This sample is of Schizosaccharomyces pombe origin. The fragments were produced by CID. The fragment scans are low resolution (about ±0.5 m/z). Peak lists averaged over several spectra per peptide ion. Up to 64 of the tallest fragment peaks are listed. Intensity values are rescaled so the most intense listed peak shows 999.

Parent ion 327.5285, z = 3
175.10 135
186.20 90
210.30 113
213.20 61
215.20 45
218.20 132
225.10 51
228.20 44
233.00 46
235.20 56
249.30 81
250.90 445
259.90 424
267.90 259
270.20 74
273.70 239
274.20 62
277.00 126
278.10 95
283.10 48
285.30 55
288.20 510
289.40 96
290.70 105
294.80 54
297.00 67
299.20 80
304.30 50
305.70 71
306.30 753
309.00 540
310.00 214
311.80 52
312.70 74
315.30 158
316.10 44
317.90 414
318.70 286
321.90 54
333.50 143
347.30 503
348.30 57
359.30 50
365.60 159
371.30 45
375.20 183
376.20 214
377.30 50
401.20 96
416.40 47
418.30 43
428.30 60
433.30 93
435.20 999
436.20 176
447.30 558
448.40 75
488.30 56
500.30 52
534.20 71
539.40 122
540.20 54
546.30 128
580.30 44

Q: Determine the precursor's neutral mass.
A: 979.564 Da, the result of (m/z minus 1.00728) times 3.

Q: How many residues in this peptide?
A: The peptide is 8 residues long.

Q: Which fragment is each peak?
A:
m/z 175.10: y(1) +R
m/z 288.20: y(2) +I
m/z 435.20: y(3) +M[Oxidation]
m/z 218.20: y(3)²⁺
m/z 534.20: y(4) +V
m/z 267.90: y(4)²⁺
m/z 365.60: y(6)²⁺ +PV
m/z 447.30: b(4)
m/z 546.30: b(5) +V
m/z 273.70: b(5)²⁺
m/z 347.30: b(6)²⁺ +M[Oxidation]
m/z 270.20: y(2)-H2O
m/z 436.20: y(3) M+1
m/z 448.40: b(4) M+1

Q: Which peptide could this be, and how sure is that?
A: {"IHPVVM[Oxidation]IR": "99%"}

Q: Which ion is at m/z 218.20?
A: Peak at m/z 218.20, assigned y(3)²⁺: the last 3 residues (MIR), charge 2+.

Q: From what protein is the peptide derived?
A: T-complex protein 1 subunit gamma (cct3, O74341), residues 115 to 122.

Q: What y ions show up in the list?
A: y1, y2, y3, y4 and y6.